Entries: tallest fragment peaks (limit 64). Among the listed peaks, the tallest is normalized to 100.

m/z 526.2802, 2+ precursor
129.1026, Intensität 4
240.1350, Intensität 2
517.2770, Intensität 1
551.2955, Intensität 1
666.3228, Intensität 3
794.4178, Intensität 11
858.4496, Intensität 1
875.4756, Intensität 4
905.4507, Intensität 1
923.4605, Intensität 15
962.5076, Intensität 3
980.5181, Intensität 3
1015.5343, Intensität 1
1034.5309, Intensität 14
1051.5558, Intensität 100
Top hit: KEKDRFASA
Estimated confidence: 99%
Not ruled out: none
Error: +0.0 ppm
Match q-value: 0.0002
Taxon: Homo sapiens
Observed mass: 1050.546 Da
Annotation: 240.1350 [b2-H2O], 517.2770 [precursor-H2O++], 551.2955 [y5], 666.3228 [y6], 794.4178 [y7], 858.4496 [b7-NH3], 875.4756 [b7], 905.4507 [y8-H2O], 923.4605 [y8], 962.5076 [b8], 1051.5558 [precursor]

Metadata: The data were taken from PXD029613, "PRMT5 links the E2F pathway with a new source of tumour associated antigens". Biological source: Homo sapiens. HLA class I complexes immunoprecipitated with W6/32 antibody, eluted with acetic acid, peptides separated on ProSwift RP-1S into two pooled fractions (even/odd), label-free, Orbitrap Fusion Lumos. Sample conditions: strain: HCT116; material: colon cancer cells. Digestion protocol: none (no protease). Measured on Orbitrap Fusion Lumos.